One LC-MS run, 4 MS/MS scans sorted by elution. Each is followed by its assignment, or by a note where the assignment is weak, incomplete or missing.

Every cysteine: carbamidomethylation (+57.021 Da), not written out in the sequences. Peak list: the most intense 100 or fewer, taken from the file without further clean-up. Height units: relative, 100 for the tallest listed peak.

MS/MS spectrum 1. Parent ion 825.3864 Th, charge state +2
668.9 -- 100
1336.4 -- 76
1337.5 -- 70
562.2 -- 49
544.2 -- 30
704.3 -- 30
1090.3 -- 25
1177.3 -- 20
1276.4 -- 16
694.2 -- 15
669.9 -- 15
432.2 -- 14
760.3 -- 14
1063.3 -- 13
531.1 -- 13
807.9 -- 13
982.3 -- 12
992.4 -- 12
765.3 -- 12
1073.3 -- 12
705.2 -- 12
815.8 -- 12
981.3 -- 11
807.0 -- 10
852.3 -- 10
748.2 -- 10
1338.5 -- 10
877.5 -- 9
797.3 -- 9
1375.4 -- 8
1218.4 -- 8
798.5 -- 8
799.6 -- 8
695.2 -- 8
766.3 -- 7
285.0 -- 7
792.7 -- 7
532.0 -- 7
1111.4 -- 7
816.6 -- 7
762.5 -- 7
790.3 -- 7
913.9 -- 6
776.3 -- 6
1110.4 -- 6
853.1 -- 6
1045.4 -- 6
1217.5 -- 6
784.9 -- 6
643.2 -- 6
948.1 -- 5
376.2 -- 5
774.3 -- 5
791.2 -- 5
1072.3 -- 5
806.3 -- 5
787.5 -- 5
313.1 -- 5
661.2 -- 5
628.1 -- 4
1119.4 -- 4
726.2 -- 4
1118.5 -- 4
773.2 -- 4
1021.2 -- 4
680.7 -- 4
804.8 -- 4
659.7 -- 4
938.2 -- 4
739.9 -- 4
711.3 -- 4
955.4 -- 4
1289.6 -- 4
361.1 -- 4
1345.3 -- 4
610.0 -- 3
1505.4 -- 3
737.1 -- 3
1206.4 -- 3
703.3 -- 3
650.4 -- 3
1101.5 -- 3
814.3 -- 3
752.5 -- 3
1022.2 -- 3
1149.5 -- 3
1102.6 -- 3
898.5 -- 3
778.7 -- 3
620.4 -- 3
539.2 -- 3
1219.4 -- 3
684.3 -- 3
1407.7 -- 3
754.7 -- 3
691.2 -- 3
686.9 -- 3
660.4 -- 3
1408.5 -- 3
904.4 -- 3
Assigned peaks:
mz,ion
285.0,a4
313.1,b4
361.1,y3
432.2,y4
531.1,y5
539.2,b6
668.9,y12++
694.2,y6
695.2,y6 isotope
704.3,y13++
748.2,y7-NH3
765.3,y7
766.3,y7 isotope
797.3,b8
815.8,precursor-H2O++
852.3,y8
853.1,y8 isotope
955.4,b10
981.3,y9
1090.3,a11
1110.4,y10
1118.5,b11
1217.5,b12
1336.4,y12
1337.5,y12 isotope
1407.7,y13
1408.5,y13 isotope
Match: LGAAPEEESAYVAGER with an M+1 precursor, likely, 65% or other, long shot, 35%
Observed mass: 1648.758 Da (M+1 peak)

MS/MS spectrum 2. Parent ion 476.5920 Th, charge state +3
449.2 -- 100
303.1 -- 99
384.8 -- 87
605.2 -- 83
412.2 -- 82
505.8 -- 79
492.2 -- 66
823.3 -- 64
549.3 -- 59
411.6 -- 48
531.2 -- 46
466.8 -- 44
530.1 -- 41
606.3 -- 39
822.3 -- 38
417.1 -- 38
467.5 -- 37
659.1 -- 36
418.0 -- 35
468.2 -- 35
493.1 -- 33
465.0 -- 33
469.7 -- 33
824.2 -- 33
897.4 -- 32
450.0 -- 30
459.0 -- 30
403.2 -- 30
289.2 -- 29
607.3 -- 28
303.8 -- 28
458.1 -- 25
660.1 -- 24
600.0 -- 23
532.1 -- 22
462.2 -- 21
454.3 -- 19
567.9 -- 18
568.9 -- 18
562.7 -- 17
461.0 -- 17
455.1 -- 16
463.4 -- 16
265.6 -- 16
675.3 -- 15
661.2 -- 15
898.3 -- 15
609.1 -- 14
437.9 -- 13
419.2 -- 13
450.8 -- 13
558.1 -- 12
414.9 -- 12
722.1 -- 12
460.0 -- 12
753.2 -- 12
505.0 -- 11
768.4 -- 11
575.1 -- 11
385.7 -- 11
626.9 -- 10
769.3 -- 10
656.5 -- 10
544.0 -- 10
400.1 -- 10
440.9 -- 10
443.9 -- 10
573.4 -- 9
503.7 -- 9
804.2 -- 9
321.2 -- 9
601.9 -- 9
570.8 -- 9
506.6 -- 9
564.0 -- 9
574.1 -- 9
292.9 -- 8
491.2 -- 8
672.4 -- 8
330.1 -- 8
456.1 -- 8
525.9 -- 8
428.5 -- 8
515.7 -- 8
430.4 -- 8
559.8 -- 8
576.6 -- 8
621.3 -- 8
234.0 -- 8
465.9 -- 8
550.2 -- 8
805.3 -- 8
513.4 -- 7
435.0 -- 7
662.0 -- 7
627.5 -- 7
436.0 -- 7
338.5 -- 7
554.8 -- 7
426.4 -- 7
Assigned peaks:
mz,ion
303.1,y2
330.1,y5++
384.8,b6++
400.1,y3-NH3
411.6,y6++
417.1,y3
449.2,b7++
468.2,y7++
492.2,b4
505.8,b8++
515.7,y8-H2O++
530.1,y4
562.7,b9++
605.2,b5
606.3,b5 isotope
626.9,b10++
659.1,y5
822.3,y6
897.4,b7
898.3,b7 isotope
Match: HLQIIYEINQR with an M+1 precursor, toss-up, 40% or HLQ[Deamidated]IIYEINQR, long shot, 25% or HLQIIYEINQ[Deamidated]R, long shot, 20% or other, long shot, 15%
Observed mass: 1426.754 Da (M+1 peak)

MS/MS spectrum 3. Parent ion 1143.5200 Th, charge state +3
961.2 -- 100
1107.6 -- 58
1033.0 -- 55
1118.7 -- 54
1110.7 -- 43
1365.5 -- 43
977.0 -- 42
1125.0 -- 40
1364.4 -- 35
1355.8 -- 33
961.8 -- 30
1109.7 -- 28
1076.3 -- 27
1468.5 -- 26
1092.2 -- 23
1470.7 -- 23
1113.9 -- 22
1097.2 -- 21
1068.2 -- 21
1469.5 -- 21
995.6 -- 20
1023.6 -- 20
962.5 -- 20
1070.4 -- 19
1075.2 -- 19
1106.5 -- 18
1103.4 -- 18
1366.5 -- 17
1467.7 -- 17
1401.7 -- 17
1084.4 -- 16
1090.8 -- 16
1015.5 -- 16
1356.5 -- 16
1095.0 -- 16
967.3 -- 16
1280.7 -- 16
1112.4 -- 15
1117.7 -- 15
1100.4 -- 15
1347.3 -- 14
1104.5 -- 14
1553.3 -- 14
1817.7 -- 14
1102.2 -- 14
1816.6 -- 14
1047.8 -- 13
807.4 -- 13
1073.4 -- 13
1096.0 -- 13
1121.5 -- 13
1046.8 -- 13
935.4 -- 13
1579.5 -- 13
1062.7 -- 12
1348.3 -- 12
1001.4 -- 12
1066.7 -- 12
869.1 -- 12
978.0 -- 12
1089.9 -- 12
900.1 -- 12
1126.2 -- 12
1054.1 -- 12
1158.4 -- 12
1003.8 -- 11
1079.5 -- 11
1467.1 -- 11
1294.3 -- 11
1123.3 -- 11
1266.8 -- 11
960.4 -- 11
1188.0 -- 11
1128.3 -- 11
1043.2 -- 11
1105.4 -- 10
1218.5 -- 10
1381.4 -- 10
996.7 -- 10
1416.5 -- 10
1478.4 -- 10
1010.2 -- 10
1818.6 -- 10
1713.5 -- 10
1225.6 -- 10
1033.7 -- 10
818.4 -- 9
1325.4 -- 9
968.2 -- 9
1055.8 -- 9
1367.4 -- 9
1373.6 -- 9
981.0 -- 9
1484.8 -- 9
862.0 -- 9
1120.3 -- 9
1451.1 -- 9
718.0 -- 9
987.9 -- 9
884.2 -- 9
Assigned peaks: no assignments
Match: unidentified
Observed mass: 3427.538 Da

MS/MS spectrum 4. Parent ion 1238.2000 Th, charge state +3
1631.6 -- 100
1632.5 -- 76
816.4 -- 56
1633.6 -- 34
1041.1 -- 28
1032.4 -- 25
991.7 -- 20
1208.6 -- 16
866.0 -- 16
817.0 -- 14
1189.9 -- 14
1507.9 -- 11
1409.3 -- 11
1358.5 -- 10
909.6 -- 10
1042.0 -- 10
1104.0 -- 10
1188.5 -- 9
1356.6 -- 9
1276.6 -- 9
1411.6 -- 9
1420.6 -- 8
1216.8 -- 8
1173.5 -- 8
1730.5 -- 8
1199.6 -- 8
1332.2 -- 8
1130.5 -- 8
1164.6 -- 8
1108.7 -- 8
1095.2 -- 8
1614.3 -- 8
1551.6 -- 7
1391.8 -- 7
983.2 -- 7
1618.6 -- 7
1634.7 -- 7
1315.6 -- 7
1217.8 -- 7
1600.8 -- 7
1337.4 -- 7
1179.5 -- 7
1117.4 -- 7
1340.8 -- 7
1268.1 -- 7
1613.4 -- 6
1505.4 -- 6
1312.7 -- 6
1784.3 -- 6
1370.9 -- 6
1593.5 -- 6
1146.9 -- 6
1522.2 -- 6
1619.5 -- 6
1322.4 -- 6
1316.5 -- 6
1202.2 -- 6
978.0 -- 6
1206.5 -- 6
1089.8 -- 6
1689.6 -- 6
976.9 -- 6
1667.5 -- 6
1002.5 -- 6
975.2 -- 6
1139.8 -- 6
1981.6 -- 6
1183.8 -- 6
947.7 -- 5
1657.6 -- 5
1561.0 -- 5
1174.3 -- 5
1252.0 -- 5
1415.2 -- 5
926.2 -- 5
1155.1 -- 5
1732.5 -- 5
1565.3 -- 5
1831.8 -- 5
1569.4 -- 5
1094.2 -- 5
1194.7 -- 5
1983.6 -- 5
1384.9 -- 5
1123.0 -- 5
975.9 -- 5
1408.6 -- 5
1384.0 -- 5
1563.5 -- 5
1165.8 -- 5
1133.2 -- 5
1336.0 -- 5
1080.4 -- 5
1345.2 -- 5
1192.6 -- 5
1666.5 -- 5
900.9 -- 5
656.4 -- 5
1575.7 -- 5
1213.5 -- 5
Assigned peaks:
mz,ion
656.4,y5
816.4,y14++
866.0,y15++
909.6,b15++
991.7,b16++
1032.4,b17-NH3++ or b17-H2O++
1041.1,b17++
1104.0,y19++
1173.5,y10
1174.3,y10 isotope
1189.9,b20++
1411.6,b24-H2O++
1420.6,y12 or b24++
1575.7,y26++
1618.6,b13
1619.5,b13 isotope
1631.6,y14
1632.5,y14 isotope
1689.6,b14
1730.5,y15
Match: MSLDDWQTHYDILAEYVPNSCDGETDQFSFK with an M+1 precursor, very likely, 90%
Modifications: only the fixed ones
Monoisotopic mass: 3710.5817 Da
Observed mass: 3711.578 Da (M+1 peak)

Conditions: Protease: trypsin. Note that fragmentation was by CID. Expect fragment mass errors of up to 0.5 m/z.